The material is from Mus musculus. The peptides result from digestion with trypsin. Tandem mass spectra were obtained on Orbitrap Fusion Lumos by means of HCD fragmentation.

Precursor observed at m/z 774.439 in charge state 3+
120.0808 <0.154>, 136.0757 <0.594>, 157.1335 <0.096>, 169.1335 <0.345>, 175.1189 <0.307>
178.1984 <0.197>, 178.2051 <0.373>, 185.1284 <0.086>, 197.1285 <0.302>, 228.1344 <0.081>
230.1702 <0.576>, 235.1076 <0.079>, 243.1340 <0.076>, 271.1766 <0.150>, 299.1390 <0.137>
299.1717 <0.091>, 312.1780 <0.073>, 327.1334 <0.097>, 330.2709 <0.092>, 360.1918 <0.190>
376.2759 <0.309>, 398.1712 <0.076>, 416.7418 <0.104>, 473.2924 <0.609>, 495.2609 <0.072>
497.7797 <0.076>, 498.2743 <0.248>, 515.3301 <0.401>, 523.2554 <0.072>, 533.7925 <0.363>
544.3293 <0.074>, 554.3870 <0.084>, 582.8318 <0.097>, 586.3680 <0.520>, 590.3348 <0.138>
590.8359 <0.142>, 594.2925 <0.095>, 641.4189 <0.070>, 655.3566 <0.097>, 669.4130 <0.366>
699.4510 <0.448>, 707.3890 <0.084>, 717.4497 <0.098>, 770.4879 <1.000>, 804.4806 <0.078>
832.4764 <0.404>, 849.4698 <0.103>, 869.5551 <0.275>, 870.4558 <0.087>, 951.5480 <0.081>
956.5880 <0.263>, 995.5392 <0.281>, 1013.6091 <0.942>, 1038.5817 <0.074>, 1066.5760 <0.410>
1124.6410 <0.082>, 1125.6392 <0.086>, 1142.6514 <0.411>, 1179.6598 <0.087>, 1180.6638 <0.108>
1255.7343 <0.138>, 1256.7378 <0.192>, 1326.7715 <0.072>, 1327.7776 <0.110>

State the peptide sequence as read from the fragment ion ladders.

The precursor has m/z 774.439 and charge 3+, which gives a neutral mass of 2320.295 Da.

y series, read from the C-terminus, beginning at water plus a proton (19.018):
y1 175.1189: +156.1011 = R
y? 515.3301: +340.2112 = an unresolved gap
y? 586.3680: +71.0379 = A
y? 699.4510: +113.0830 = L/I
y? 770.4879: +71.0369 = A
y? 869.5551: +99.0672 = V
y? 956.5880: +87.0329 = S
y? 1013.6091: +57.0211 = G
y? 1142.6514: +129.0423 = E
y? 1255.7343: +113.0829 = L/I
y? 1326.7715: +71.0372 = A
Last y ion to MH+: 994.53 = an unresolved gap

b series, reading in from the N-terminus, initial value a proton (1.007):
b2 473.2924: +472.2851 = possibly D + K(+229.16)
b4 669.4130: +196.1206 = possibly P + V
b5 832.4764: +163.0634 = Y
b6 995.5392: +163.0628 = Y
b7 1066.5760: +71.0368 = A
b8 1179.6598: +113.0838 = L/I

Sequence with mass gaps: [gap 472.2851][gap 196.1206]YYALEGSVALA[gap 340.2112]R. L is written for L/I.

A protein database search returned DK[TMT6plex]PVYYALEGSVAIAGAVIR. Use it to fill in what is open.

DK[TMT6plex] accounts for the 472.2851 gap (calc. 472.285).
PV accounts for the 196.1206 gap (calc. 196.121).
GAVI accounts for the 340.2112 gap (calc. 340.211).
Calculated mass 2320.299 Da; observed 2320.295 Da.

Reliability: 85%
Lower-ranked matches: K[TMT6plex]DPVYYALEGSVAIAGAVIR (15%)
Marked peaks, assuming the first:
mz,ion
770.4879,y8
1013.6091,y11
473.2924,b2
136.0757,imm(Y)
230.1702,whole tag
586.3680,y6
699.4510,y7
1142.6514,y12
1066.5760,b7
832.4764,b5
515.3301,y5
669.4130,b4
533.7925,b7(2+)
169.1335,PV-CO internal
175.1189,y1
197.1285,PV internal
995.5392,b6
869.5551,y9
956.5880,y10
498.2743,b6(2+)
1256.7378,y13 isotope
360.1918,PVY internal
271.1766,y2-NH3
590.8359,b8(2+) isotope
1255.7343,y13
590.3348,b8(2+)
299.1390,YY-CO internal
1327.7776,y14 isotope
1180.6638,b8 isotope
416.7418,b5(2+)
717.4497,K[TMT6plex]PVY internal
327.1334,YY internal
157.1335,AL-CO internal
594.2925,PVYYA internal
299.1717,AGAV internal
1179.6598,b8
185.1284,AL internal
1125.6392,y12-H2O isotope
554.3870,K[TMT6plex]PV internal
1124.6410,y12-H2O
228.1344,GAV internal
235.1076,YA internal
804.4806,a5
398.1712,YYA internal
243.1340,LE internal
1038.5817,a7
523.2554,PVYY internal
1326.7715,y14
641.4189,a4